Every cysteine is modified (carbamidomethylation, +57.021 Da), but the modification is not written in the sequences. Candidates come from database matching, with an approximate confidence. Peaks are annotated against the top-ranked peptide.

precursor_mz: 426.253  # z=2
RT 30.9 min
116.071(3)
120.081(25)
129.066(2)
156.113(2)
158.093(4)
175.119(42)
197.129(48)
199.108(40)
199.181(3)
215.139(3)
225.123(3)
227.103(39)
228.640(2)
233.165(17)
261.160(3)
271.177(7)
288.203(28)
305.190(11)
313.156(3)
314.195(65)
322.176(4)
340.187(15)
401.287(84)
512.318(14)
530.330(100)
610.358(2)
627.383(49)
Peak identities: 175.12 y(1), 288.20 y(2), 401.29 y(3), 530.33 y(4), 627.38 y(5), 314.20 y(5) 2+, 225.12 b(2), 322.18 b(3), 158.09 y(1)-NH3, 271.18 y(2)-NH3, 512.32 y(4)-H2O, 610.36 y(5)-NH3, 305.19 y(5)-H2O 2+, 197.13 a(2), 199.11 PE-CO internal, 227.10 PE internal, 340.19 LPE internal
Best candidate: [-17.0265]-QLPELIR - 98%
Chemical formula: C39H66N10O11
Backbone bonds with an ion: 5 of 6
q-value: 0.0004
Precursor neutral mass: 850.491 Da

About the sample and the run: The origin of the sample is Homo sapiens. Sample details: material: sputum. Peptides were produced with trypsin as the protease. Spectrometer: Q Exactive HF.